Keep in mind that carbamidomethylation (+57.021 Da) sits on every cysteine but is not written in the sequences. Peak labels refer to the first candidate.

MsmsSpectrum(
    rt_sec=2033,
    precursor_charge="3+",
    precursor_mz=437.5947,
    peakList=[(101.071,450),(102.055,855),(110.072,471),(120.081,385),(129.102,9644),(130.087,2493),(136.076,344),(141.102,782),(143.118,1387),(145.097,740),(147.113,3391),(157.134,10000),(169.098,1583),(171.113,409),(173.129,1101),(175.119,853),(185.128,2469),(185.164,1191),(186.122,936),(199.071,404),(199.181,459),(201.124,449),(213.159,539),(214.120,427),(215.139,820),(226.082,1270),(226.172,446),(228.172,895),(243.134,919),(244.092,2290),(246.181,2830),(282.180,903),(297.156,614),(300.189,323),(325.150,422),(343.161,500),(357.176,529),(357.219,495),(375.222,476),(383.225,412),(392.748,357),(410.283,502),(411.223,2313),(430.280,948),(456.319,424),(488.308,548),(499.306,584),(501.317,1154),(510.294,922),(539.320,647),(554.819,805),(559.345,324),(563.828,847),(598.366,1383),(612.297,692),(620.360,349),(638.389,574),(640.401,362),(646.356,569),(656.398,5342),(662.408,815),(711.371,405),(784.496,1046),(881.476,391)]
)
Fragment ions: Imm-E at 102.055, y1-H2O at 129.102, y1-NH3 at 130.087, int(PA-CO) at 141.102, y1 at 147.113, a2 at 157.134, int(PA) at 169.098, b2 at 185.128, int(NV-CO) at 186.122, int(NV) at 214.120, int(LE-CO) at 215.139, int(EN-H2O) at 226.082, y2-H2O at 228.172, int(LE) at 243.134, int(EN) at 244.092, y2 at 246.181, int(PAL) at 282.180, int(ENV-H2O) at 325.150, int(ENV) at 343.161, int(LEN) at 357.176, y3 at 375.222, y7++ at 392.748, int(PALE) at 411.223, y4 at 488.308, y9++ at 499.306, int(PALEV) at 510.294, y10-H2O++ at 554.819, y5 at 559.345, y10++ at 563.828, y6-H2O at 638.389, y6 at 656.398, y7 at 784.496
Ranked matches:
1. ALENVKPALEVK [almost certain, 99%]
Bond coverage: 9 of 11 | Precursor neutral mass: 1309.762 Da | Order not shown by the fragments: A1-L2, N4-V5

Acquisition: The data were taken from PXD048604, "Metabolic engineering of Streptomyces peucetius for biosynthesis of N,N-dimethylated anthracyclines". Organism of origin: Streptomyces peucetius subsp. caesius. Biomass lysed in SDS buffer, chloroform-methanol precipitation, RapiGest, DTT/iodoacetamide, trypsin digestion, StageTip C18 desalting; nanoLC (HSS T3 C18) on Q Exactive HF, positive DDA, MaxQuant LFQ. The digest was prepared with trypsin. Spectra were recorded on Q Exactive HF using HCD fragmentation.